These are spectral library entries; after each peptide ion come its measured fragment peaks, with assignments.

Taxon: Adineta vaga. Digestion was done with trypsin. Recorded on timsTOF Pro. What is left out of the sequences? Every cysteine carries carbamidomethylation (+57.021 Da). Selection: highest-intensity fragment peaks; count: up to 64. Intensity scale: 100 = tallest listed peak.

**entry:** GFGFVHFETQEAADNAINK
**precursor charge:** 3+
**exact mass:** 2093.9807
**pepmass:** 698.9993
240.098 7;
329.148 8 int QEA;
372.153 16 int AADN;
374.242 20 y3;
381.195 10 a4;
409.189 19 b4;
446.233 7;
488.740 14;
497.744 8;
502.755 7;
511.255 7;
537.270 14 y10(2+);
539.247 9;
549.748 12;
559.325 25 y5;
561.327 10;
567.255 13 b10-NH3(2+);
575.770 25 b10(2+);
587.792 13 y11(2+);
598.282 8;
626.299 17;
631.789 21 b11-NH3(2+);
632.281 8;
640.293 37 b11(2+);
640.796 54 b11(2+)+i;
645.313 9 b6;
653.803 7;
666.807 8 b12-H2O(2+);
667.307 12 b12-NH3(2+);
674.350 51 y6;
675.812 15 b12(2+);
676.307 17 b12(2+)+i;
687.324 8;
693.000 8 p-H2O(3+);
693.322 7 p-NH3(3+);
713.363 7;
717.339 8 y13-NH3(2+);
727.398 9;
728.357 14 y7-NH3;
743.354 15;
745.386 97 y7;
792.395 9 b7;
794.384 11 y14(2+);
816.423 100 y8;
816.457 7;
818.392 7;
819.385 12;
826.445 34;
893.443 7;
906.428 9;
917.437 9 y16(2+);
921.428 25 b8;
928.430 12 y9-NH3;
937.447 18 y17-NH3(2+);
945.465 33 y9;
945.953 21 y17(2+);
946.450 55;
947.468 13;
995.471 8;
1004.454 7 b9-H2O;
1022.468 17 b9;
1076.490 10;
1132.523 7 b10-H2O;
1150.534 12 b10
Reliability: near certain, 99%